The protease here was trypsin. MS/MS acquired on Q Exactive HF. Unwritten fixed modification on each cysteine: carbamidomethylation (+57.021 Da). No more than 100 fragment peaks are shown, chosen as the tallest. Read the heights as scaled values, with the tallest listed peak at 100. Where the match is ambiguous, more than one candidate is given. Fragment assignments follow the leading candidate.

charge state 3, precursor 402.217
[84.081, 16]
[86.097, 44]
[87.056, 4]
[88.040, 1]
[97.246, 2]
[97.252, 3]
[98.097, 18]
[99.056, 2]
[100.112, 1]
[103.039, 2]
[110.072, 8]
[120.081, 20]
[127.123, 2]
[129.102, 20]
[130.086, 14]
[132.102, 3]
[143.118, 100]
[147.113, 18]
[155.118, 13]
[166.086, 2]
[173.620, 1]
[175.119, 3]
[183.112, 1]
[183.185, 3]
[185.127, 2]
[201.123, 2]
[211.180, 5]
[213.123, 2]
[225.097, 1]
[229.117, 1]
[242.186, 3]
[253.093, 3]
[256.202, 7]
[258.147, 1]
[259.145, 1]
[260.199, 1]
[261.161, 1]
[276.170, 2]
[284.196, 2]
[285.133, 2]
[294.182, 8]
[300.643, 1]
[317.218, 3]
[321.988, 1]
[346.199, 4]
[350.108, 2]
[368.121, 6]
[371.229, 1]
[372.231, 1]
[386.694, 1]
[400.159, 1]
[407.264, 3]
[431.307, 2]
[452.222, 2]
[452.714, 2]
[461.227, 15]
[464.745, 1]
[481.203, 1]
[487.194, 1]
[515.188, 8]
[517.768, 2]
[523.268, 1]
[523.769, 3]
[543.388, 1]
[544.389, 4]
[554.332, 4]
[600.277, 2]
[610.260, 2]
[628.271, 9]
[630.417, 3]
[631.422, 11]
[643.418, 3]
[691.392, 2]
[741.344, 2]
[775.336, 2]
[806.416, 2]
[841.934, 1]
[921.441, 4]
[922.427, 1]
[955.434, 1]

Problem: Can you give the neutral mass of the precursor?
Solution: Mass (neutral) 1203.629 Da, computed as (m/z − 1.00728) × 3.

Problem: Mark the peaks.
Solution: 143.118 a2, 86.097 L/I immonium, 120.081 F immonium, 129.102 y1-H2O, 147.113 y1, 84.081 K-NH3 immonium, 461.227 y7 2+, 130.086 y1-NH3, 110.072 H immonium, 515.188 internal DDFH, 256.202 a3, 921.441 y7, 346.199 y5 2+, 407.264 y3, 242.186 y2-H2O, 201.123 internal LD-CO, 517.768 y8 2+, 452.714 y7-NH3 2+, 691.392 y5, 452.222 y7-H2O 2+, 284.196 b3, 806.416 y6, 285.133 internal FH, 260.199 y2, 88.040 D immonium, 229.117 internal LD, 400.159 internal DFH, 261.161 internal FI

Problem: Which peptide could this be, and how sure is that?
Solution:
#1 LGLDDFHFIK	0.95